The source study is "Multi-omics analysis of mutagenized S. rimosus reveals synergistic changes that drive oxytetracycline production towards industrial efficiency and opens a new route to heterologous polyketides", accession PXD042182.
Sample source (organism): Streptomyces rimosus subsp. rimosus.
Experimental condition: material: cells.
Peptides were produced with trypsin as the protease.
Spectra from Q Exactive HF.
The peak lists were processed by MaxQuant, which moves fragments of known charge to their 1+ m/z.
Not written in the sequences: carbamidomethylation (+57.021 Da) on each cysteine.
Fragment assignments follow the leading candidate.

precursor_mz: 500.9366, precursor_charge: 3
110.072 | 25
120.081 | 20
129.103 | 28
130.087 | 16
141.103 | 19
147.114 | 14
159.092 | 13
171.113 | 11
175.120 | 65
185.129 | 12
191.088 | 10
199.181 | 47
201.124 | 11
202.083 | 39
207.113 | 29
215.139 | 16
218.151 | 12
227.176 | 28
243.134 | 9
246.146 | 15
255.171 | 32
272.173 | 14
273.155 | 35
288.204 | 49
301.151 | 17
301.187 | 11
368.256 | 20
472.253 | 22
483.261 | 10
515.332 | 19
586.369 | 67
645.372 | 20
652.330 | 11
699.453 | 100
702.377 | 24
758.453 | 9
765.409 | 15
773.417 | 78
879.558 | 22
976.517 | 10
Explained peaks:
m/z 147.114: y1 +K
m/z 218.151: y2 +A
m/z 976.517: y10
m/z 702.377: y14++
m/z 129.103: y1-H2O
m/z 130.087: y1-NH3
m/z 201.124: y2-NH3
m/z 483.261: y5-H2O
m/z 141.103: a2
m/z 110.072: imm(H)
m/z 159.092: imm(W)
Rank 1: PAGWLAGPHLGPEAK
Conf.: 65%
Other candidates: anything else - 35%